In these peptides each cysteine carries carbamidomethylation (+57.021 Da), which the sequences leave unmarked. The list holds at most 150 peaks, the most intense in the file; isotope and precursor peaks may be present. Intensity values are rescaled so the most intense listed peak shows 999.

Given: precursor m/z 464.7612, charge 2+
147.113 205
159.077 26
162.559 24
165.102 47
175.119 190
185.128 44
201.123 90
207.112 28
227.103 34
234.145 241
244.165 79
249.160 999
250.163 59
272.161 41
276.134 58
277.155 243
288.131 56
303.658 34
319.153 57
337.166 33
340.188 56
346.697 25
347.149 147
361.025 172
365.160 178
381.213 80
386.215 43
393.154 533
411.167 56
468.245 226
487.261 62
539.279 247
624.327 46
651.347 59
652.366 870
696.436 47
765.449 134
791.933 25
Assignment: YLLASFSK (99%)
Chemical formula: C45H69N9O12 | Theoretical neutral mass: 927.5066 Da | Error: +1.4 ppm | Matched intensity: 61% | Bond coverage: 7 of 7 | Order taken from the database: none
Fragment ions:
y1+	147.113
internal AS	159.077
internal LA	185.128
y2+	234.145
a2+	249.160
a2+ M+1	250.163
internal LAS	272.161
b2+	277.155
y3+	381.213
y4+	468.245
y5+	539.279
y6+	652.366
y7+	765.449

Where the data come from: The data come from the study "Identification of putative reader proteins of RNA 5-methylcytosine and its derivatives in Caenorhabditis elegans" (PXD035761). The sample was prepared from Caenorhabditis elegans. Sample details: material: whole worm lysate, RNA bait pulldown; time: gravid adult; medium: NGM plates with E. coli HB101. The protease used was trypsin. Analysis was carried out on Q Exactive. Processing: isotope clusters collapsed and converted to charge 1; other peaks left as measured.